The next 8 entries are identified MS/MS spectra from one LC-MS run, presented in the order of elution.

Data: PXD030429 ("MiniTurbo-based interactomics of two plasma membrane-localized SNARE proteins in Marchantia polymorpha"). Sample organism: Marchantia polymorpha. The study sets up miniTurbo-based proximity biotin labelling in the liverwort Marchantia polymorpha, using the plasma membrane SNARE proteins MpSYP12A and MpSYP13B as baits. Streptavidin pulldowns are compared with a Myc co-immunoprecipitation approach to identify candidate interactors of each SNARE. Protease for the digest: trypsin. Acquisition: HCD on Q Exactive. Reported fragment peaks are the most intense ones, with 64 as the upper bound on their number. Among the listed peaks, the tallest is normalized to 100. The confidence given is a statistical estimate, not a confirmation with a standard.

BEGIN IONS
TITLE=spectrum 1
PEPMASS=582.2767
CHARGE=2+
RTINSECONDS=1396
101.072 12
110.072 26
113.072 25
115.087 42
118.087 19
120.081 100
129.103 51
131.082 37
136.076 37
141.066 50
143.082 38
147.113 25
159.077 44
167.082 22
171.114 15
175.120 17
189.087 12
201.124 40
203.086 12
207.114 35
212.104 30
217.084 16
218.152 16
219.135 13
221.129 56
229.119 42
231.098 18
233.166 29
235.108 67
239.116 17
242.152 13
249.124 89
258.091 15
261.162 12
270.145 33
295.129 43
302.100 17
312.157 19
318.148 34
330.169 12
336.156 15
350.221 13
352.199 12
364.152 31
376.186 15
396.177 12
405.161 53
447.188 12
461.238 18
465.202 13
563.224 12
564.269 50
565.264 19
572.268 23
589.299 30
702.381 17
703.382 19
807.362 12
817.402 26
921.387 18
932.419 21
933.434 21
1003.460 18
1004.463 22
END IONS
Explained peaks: 147.113 = y1 +K, 218.152 = y2 +A, 461.238 = y4 +NE, 589.299 = y5 +Q, 702.381 = y6 +I, 817.402 = y7 +D, 932.419 = y8 +D, 1003.460 = y9 +A, 159.077 = b2 +GT, 129.103 = y1-18, 201.124 = y2-17, 330.169 = y3-17, 141.066 = b2-18, 212.104 = b3-18, 131.082 = a2, 572.268 = precursor-18(2+), 302.100 = internal ADD, 101.072 = immonium Q, 703.382 = y6 iso1, 1004.463 = y9 iso1
Sequences that fit:
  GTADDIQNEAK at M+2 (99%)
PTMs: none
Theoretical neutral mass: 1160.5309 Da
Intensity explained: 30%
Taxon: Marchantia polymorpha

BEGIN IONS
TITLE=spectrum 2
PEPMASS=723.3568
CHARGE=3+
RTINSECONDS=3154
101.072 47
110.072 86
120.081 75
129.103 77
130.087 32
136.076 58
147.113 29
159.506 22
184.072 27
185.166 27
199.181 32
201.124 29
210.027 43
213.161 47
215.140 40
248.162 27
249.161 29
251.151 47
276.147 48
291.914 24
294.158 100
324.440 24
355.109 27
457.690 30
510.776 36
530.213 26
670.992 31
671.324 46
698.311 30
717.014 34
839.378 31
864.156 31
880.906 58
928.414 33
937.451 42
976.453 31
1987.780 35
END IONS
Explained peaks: 147.113 = y1 +K, 248.162 = y2 +T, 839.378 = y7, 976.453 = y8 +H, 880.906 = y16(2+), 937.451 = y17(2+) +L, 670.992 = y18(3+) +H, 294.158 = b3 +GVH, 130.087 = y1-17, 276.147 = b3-18, 129.103 = a2, 717.014 = precursor-18(3+), 251.151 = internal HL, 101.072 = immonium Q, 110.072 = immonium H, 136.076 = immonium Y, 671.324 = y18(3+) iso1
Sequences that fit:
  GVHLASNLQAEAHNYGQETK at M+1 (90%)
PTMs: none
Theoretical neutral mass: 2166.0454 Da
Intensity explained: 55%

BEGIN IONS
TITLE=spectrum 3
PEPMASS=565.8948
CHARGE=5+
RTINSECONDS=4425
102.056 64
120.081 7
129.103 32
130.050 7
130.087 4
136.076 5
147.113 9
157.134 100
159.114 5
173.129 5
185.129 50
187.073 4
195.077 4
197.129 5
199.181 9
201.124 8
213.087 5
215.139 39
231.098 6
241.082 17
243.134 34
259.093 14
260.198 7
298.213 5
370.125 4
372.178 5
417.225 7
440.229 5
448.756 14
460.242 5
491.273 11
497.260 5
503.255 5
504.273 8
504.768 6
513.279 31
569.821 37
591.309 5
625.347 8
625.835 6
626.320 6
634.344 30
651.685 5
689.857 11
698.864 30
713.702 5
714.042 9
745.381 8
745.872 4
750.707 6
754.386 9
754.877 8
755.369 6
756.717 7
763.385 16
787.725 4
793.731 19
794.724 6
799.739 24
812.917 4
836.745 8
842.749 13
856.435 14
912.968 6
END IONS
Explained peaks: 147.113 = y1 +K, 260.198 = y2 +L, 448.756 = y7(2+), 513.279 = y8(2+) +E, 569.821 = y9(2+) +I, 634.344 = y10(2+) +E, 698.864 = y11(2+) +E, 763.385 = y12(2+) +E, 812.917 = y13(2+) +V, 856.435 = y14(2+) +S, 912.968 = y15(2+) +L, 651.685 = y16(3+) +K, 713.702 = y18(3+) +GE, 756.717 = y19(3+) +E, 799.739 = y20(3+) +E, 842.749 = y21(3+) +E, 185.129 = b2 +AL, 298.213 = b3 +L, 129.103 = y1-18, 130.087 = y1-17, 504.273 = y8-18(2+), 504.768 = y8-17(2+), 625.835 = y10-17(2+), 689.857 = y11-18(2+), 754.386 = y12-18(2+), 754.877 = y12-17(2+), 591.309 = b11-18(2+), 157.134 = a2, 173.129 = internal LS-28, 187.073 = internal EG, 201.124 = internal LS, 215.139 = internal LE-28, 231.098 = internal EE-28, 241.082 = internal EE-18, 243.134 = internal LE, 259.093 = internal EE, 372.178 = internal LEE, 102.056 = immonium E, 714.042 = y18(3+) iso1
Sequences that fit:
  ALLEEEGEKLSVEEEIESQRHQLK at M+2 (99%)
PTMs: none
Theoretical neutral mass: 2822.4298 Da
Intensity explained: 81%

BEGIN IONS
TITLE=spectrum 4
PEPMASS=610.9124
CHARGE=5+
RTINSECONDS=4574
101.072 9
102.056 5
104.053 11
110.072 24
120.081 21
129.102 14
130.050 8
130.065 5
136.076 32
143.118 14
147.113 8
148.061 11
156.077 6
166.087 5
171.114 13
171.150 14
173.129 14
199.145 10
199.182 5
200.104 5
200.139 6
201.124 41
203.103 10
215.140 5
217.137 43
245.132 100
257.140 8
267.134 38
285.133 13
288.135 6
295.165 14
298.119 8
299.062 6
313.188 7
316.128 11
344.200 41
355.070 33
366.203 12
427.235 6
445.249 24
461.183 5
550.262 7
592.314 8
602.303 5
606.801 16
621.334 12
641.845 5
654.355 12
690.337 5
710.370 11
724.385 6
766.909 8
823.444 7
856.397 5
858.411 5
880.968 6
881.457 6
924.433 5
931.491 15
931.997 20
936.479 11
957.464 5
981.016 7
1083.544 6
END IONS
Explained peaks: 147.113 = y1 +K, 592.314 = y10(2+), 641.845 = y11(2+) +V, 710.370 = y12(2+) +H, 766.909 = y13(2+) +I, 823.444 = y14(2+) +I, 880.968 = y15(2+) +D, 931.491 = y16(2+) +T, 621.334 = y16(3+), 981.016 = y17(2+) +V, 654.355 = y17(3+), 171.114 = b2 +VA, 129.102 = y1-18, 143.118 = a2, 101.072 = immonium Q, 102.056 = immonium E, 110.072 = immonium H, 931.997 = y16(2+) iso1
Sequences that fit:
  VASSNADDTQVVTDIIHVNSNLDHEKVK at M+2 (90%)
PTMs: none
Theoretical neutral mass: 3047.5160 Da
Intensity explained: 23%

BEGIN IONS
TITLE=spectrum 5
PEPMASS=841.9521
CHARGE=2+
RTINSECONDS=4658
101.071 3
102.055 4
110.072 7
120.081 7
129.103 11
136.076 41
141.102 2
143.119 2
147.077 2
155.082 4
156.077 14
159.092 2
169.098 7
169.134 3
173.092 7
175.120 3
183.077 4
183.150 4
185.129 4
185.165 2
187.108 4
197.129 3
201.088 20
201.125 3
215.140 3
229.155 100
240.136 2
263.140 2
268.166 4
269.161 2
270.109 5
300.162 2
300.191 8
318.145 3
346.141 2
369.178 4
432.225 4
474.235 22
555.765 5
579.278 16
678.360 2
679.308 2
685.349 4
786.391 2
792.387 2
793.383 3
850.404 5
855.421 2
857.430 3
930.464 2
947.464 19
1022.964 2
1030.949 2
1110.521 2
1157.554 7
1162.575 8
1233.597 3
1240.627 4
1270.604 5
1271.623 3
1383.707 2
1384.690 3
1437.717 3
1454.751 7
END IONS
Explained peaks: 229.155 = y2 +PI, 300.191 = y3 +A, 685.349 = b6, 786.391 = b7 +T, 857.430 = b8 +A, 1157.554 = b11 +GNE, 579.278 = b11(2+), 1270.604 = b12 +I, 1383.707 = b13 +L, 1454.751 = b14 +A, 1437.717 = b14-17, 101.071 = immonium Q, 102.055 = immonium E
Sequences that fit:
  KADEQLTAGNEILAPI (90%)
PTMs: none
Theoretical neutral mass: 1681.8887 Da
Intensity explained: 36%
Taxon: Marchantia polymorpha

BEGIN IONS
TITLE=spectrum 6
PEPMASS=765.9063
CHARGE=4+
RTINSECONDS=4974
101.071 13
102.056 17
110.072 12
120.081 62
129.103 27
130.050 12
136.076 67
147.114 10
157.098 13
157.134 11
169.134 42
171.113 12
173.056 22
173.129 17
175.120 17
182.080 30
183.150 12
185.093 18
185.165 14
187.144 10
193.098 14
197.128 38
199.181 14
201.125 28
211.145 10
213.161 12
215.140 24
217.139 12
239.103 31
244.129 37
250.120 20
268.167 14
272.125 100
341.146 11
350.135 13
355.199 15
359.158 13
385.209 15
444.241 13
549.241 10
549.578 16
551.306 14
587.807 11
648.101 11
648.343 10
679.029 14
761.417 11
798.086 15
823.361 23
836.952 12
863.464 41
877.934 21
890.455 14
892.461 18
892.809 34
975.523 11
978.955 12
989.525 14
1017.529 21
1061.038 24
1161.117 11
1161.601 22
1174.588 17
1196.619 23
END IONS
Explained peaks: 175.120 = y1 +R, 761.417 = y6, 890.455 = y7 +E, 989.525 = y8 +V, 1174.588 = y10 +GQ, 587.807 = y10(2+), 1017.529 = y18(2+), 1061.038 = y19(2+) +S, 1161.117 = y21(2+) +SL, 1196.619 = y22(2+) +A, 798.086 = y22(3+), 863.464 = y24(3+) +PV, 892.461 = y25(3+) +S, 173.056 = b2 +DG, 272.125 = b3 +V, 385.209 = b4 +L, 244.129 = a3, 268.167 = internal PVA, 355.199 = internal SPVA, 101.071 = immonium Q, 102.056 = immonium E, 110.072 = immonium H
Sequences that fit:
  DGVLSPVASLSPHQLAVVDGQVEEEKSLR at M+1 (90%)
PTMs: none
Theoretical neutral mass: 3058.5935 Da
Intensity explained: 37%

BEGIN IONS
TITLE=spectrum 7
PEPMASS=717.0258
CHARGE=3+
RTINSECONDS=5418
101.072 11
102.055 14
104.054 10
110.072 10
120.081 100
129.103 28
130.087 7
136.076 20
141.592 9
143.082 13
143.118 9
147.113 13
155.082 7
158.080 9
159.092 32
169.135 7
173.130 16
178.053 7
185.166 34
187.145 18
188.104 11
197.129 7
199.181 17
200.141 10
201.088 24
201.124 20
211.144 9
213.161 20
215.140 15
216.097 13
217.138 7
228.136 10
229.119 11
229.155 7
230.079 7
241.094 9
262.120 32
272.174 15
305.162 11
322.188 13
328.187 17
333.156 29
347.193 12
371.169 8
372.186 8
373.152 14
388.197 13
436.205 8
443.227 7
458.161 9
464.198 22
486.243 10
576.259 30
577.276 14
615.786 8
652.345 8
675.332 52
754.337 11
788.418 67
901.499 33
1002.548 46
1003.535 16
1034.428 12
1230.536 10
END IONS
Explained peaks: 147.113 = y1 +K, 347.193 = y3 +AE, 576.259 = y5 +ND, 675.332 = y6 +V, 788.418 = y7 +L, 901.499 = y8 +I, 1002.548 = y9 +T, 262.120 = b3 +GGF, 333.156 = b4 +A, 464.198 = b5 +M, 577.276 = b6 +I, 1034.428 = b10, 129.103 = y1-18, 130.087 = y1-17, 305.162 = a4, 436.205 = a5, 185.166 = internal LV-28, 187.145 = internal LT-28, 197.129 = internal LT-18, 200.141 = internal NL-28, 201.088 = internal AE, 201.124 = internal ID-28, 213.161 = internal LV, 215.140 = internal LT, 228.136 = internal NL, 229.119 = internal ID, 230.079 = internal DN, 443.227 = internal NNLT, 458.161 = internal DNNN, 102.055 = immonium E, 104.054 = immonium M, 120.081 = immonium F
Sequences that fit:
  GGFAMIDNNNLTILVNDAEK (99%)
PTMs: none
Theoretical neutral mass: 2148.0521 Da
Intensity explained: 66%
Taxon: Marchantia polymorpha

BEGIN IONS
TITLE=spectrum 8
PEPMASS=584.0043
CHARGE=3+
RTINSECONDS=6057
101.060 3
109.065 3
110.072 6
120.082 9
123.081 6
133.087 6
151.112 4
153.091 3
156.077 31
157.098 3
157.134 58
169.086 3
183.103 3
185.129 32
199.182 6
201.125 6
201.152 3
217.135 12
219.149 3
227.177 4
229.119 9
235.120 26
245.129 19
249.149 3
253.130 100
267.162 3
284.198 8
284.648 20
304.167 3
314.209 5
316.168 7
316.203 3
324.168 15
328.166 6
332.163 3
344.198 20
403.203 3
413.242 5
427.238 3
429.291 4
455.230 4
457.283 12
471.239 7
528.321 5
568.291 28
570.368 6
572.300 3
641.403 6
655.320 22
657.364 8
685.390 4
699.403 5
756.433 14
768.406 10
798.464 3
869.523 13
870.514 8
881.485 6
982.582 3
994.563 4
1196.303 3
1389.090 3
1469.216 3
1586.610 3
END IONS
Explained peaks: 156.077 = y1 +H, 253.130 = y2 +P, 324.168 = y3 +A, 471.239 = y4 +F, 568.291 = y5 +P, 284.648 = y5(2+), 655.320 = y6 +S, 328.166 = y6(2+), 768.406 = y7 +L, 881.485 = y8 +L, 994.563 = y9 +L, 185.129 = b2 +AI, 284.198 = b3 +V, 413.242 = b4 +E, 657.364 = b6 +PF, 756.433 = b7 +V, 869.523 = b8 +L, 235.120 = y2-18, 157.134 = a2, 199.182 = internal LL-28, 201.125 = internal LS, 217.135 = internal PF-28, 227.177 = internal LL, 229.119 = internal VE, 245.129 = internal PF, 314.209 = internal LLS, 316.168 = internal PFA, 332.163 = internal SPF, 344.198 = internal PFV, 457.283 = internal PFVL, 570.368 = internal PFVLL, 110.072 = immonium H, 120.082 = immonium F
Sequences that fit:
  AIVEPFVLLLSPFAPH (99%)
PTMs: none
Theoretical neutral mass: 1748.9865 Da
Intensity explained: 82%